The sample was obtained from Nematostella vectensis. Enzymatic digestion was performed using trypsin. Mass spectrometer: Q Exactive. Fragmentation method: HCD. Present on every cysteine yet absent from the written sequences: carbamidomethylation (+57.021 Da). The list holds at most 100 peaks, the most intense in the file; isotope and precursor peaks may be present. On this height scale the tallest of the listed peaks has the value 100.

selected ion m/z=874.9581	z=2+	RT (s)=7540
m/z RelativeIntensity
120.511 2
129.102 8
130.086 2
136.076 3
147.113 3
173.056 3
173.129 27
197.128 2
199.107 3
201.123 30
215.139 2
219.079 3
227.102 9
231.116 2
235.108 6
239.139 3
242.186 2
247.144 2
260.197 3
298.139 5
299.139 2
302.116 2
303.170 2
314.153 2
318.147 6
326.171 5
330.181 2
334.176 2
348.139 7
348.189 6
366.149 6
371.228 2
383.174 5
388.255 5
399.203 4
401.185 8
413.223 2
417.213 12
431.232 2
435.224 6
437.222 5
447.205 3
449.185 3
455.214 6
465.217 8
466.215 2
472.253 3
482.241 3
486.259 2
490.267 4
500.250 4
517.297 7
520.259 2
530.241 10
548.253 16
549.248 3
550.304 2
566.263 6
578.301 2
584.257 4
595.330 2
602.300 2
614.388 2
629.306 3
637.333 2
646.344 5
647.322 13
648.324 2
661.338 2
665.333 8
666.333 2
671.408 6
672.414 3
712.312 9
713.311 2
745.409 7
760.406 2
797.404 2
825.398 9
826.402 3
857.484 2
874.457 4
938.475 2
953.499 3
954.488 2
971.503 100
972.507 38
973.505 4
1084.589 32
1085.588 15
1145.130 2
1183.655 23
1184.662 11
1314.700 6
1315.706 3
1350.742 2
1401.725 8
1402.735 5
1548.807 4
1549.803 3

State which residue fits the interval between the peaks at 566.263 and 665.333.
Measured gap 99.070 versus residue mass 99.068: a match to valine (V).

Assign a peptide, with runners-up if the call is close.
TVFSMVIPEVEEQLK
Match probability: 99%
Other contenders: -

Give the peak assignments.
y8 = 971.50, y8 isotope = 972.51, y9 = 1084.59, b2 = 201.12, a2 = 173.13, y10 = 1183.66, b5-H2O = 548.25, y9 isotope = 1085.59, b6-H2O = 647.32, b4-H2O = 417.21, y10 isotope = 1184.66, internal-PEVEEQ = 712.31, internal-PE = 227.10, internal-VFSM = 465.22, y12 = 1401.73, y1-H2O = 129.10, b6 = 665.33, y6 = 745.41, internal-FSM-H2O = 348.14, y4 = 517.30, internal-FS = 235.11, internal-FSM = 366.15, b4 = 435.22, y11 = 1314.70, internal-PEVE = 455.21, b3 = 348.19, internal-SMV = 318.15, b5 = 566.26, y5 = 646.34, y3 = 388.26, y12 isotope = 1402.74, internal-PEV = 326.17, y8 2nd isotope = 973.51, internal-PEVEE = 584.26, y13 = 1548.81, internal-PE-CO = 199.11, y5-NH3 = 629.31, internal-SM = 219.08, y1 = 147.11, y2 = 260.20, y8-H2O = 953.50, y13 isotope = 1549.80, y11 isotope = 1315.71, y3-NH3 = 371.23, internal-SMVI = 431.23, y8-NH3 = 954.49, a6 = 637.33, y1-NH3 = 130.09, b6-H2O isotope = 648.32, b6 isotope = 666.33, b7-H2O = 760.41, internal-MV = 231.12, y2-H2O = 242.19, internal-VF = 247.14, internal-PEVEEQ isotope = 713.31, y8++ = 486.26, internal-VFS = 334.18, b3-H2O = 330.18

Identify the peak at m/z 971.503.
The annotation at m/z 971.503 is y8, which stands for the last 8 residues (PEVEEQLK), charge 1+.